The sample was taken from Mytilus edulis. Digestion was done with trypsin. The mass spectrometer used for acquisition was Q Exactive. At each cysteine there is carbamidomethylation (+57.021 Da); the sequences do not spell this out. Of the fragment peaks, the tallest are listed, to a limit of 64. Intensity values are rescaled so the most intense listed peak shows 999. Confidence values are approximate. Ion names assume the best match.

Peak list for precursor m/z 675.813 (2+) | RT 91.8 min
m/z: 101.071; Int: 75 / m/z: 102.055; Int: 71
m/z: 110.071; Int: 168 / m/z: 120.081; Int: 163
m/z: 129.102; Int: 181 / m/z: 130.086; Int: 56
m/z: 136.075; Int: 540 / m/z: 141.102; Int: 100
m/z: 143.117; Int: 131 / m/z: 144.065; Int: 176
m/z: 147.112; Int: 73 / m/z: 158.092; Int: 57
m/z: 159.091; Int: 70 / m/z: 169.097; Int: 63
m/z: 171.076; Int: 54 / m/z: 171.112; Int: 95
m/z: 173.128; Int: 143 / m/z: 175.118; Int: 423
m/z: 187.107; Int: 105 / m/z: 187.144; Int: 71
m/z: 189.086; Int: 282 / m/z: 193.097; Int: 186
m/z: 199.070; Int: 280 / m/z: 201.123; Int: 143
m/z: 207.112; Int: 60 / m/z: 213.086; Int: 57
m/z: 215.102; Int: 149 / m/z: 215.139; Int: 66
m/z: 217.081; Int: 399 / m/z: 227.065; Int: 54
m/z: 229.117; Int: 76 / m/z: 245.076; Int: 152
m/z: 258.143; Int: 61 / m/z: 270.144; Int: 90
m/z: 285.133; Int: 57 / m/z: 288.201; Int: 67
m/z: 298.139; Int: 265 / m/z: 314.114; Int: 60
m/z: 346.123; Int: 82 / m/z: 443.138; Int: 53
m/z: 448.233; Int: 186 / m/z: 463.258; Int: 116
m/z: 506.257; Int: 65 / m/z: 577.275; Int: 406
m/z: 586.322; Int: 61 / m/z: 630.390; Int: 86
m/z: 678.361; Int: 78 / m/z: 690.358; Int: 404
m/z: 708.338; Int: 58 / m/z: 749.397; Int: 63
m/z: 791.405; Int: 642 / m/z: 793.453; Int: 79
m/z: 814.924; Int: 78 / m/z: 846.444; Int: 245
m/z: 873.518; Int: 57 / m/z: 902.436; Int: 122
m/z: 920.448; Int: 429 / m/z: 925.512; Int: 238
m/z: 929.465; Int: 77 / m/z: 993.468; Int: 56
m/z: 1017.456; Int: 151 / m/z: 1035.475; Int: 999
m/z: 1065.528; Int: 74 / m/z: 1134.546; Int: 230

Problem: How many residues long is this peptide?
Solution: The peptide has 11 residues.

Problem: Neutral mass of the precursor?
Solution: From (m/z − 1.00728) × 2 we get 1349.611 Da.

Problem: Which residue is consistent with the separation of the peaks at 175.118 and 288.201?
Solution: The gap amounts to 113.083; the matching residue is leucine or isoleucine (L/I) at residue mass 113.084.

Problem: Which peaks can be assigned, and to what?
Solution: 175.12 y(1) +R, 288.20 y(2) +L, 448.23 y(3) +C, 577.28 y(4) +E, 690.36 y(5) +I, 791.41 y(6) +T, 920.45 y(7) +E, 1035.48 y(8) +D, 1134.55 y(9) +V, 217.08 b(2) +DT, 158.09 y(1)-NH3, 902.44 y(7)-H2O, 1017.46 y(8)-H2O, 199.07 b(2)-H2O, 298.14 b(3)-H2O, 189.09 a(2), 173.13 TV-CO internal, 187.11 VD-CO internal, 187.14 TI-CO internal, 201.12 TV internal, 215.10 VD internal, 215.14 TI internal, 227.07 DE-H2O internal, 245.08 DE internal, 346.12 DET internal, 102.06 immonium E

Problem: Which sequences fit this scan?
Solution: DTVDETIECLR
Probability correct: 99%